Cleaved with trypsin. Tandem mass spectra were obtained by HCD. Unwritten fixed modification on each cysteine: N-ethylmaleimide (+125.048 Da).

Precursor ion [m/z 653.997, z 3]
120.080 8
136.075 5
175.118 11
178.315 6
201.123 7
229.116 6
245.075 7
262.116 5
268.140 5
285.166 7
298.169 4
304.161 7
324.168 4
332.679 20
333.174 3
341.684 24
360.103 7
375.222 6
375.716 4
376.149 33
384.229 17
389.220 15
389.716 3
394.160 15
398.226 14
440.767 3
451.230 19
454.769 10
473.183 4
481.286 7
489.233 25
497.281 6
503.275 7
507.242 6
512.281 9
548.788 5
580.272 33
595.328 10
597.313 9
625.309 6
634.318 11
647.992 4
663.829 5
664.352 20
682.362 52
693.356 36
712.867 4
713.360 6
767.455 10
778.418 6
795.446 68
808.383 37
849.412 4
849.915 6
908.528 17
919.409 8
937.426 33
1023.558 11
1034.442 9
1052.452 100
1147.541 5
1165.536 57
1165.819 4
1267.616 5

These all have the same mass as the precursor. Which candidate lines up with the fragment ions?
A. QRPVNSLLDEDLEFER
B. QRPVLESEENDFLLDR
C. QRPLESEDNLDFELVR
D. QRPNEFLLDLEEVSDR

Best fit: A
The b and y ions that match come to 23 for A, 4 for B, 5 for C and 3 for D.

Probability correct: 0.99
Fragment matches: 175.118 is y1 | 304.161 is y2 | 451.230 is y3 | 580.272 is y4 | 693.356 is y5 | 808.383 is y6 | 937.426 is y7 | 1052.452 is y8 | 1165.536 is y9 | 285.166 is b2 | 481.286 is b4 | 595.328 is b5 | 298.169 is b5²⁺ | 682.362 is b6 | 341.684 is b6²⁺ | 795.446 is b7 | 398.226 is b7²⁺ | 908.528 is b8 | 454.769 is b8²⁺ | 1023.558 is b9 | 512.281 is b9²⁺ | 1267.616 is b11 | 634.318 is b11²⁺ | 919.409 is y7-H2O | 1034.442 is y8-H2O | 268.140 is b2-NH3 | 664.352 is b6-H2O | 332.679 is b6-H2O²⁺ | 333.174 is b6-NH3²⁺ | 778.418 is b7-NH3 | 389.220 is b7-H2O²⁺ | 389.716 is b7-NH3²⁺ | 503.275 is b9-H2O²⁺ | 625.309 is b11-H2O²⁺ | 767.455 is a7 | 647.992 is prec-H2O³⁺ | 201.123 is internal SL | 229.116 is internal LD | 245.075 is internal DE | 360.103 is internal DED | 120.080 is imm. F